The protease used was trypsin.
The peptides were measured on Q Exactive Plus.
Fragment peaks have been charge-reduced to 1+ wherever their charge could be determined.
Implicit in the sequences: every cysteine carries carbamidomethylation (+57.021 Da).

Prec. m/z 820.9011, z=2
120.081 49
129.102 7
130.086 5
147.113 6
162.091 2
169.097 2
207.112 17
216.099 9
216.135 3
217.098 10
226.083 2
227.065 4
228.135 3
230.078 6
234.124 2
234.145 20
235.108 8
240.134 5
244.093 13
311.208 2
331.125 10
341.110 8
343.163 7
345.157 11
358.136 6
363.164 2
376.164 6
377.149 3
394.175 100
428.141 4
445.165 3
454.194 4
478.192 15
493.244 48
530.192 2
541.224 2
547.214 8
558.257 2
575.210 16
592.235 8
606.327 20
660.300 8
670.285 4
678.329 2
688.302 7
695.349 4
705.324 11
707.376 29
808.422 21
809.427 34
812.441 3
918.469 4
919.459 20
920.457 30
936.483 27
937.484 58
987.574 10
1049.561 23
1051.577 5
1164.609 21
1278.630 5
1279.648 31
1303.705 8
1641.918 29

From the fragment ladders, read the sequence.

For the precursor at m/z 820.9011 in charge state 2+, the neutral mass is 1639.788 Da.

The y ions, taken from the C-terminus, build up from water plus a proton (19.018):
y1 147.113: +128.095 = K
y2 234.145: +87.032 = S
y3 394.175: +160.030 = C(+57.02)
y4 493.244: +99.069 = V
y5 606.327: +113.083 = L/I
y6 707.376: +101.049 = T
y7 808.422: +101.046 = T
y8 936.483: +128.061 = Q
y9 1049.561: +113.078 = L/I
y11 1278.630: +229.069 = a mass that would fit D + N
Last y -> MH+ (whole peptide): 362.16 = a gap (residues unknown)

The b series goes from the N-terminus, and its starting value is a proton (1.007):
b2 235.108: +234.101 = a mass that would fit A + Y, or F + S, or H + P
b3 363.164: +128.056 = Q
b4 478.192: +115.028 = D
b5 592.235: +114.043 = N
b6 705.324: +113.089 = L/I

The steps fix <gap 234.101>QDNLQTTLVCSK, where a mass stands for residues that they leave open. Any L could be I.

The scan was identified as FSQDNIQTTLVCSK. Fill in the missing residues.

234.101 = FS (calculated 234.100)
Calculated mass 1639.788 Da; observed 1639.788 Da.

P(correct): 0.99
Assignments:
imm. F: 120.081
y_1-H2O: 129.102
y_1-NH3: 130.086
y_1: 147.113
a_2: 207.112
int SQ: 216.099
y_2-H2O: 216.135
b_2-H2O: 217.098
int NI: 228.135
int DN: 230.078
y_2: 234.145
b_2: 235.108
int QD: 244.093
int SQD: 331.125
int DNI: 343.163
b_3-H2O: 345.157
int QDN: 358.136
b_3: 363.164
y_3-H2O: 376.164
y_3-NH3: 377.149
y_3: 394.175
int SQDN: 445.165
b_4: 478.192
y_4: 493.244
b_5-NH3: 575.210
b_5: 592.235
y_5: 606.327
b_6-NH3: 688.302
b_6: 705.324
y_6: 707.376
y_7: 808.422
y_8-H2O: 918.469
y_8-NH3: 919.459
y_8: 936.483
y_9: 1049.561
y_11: 1278.630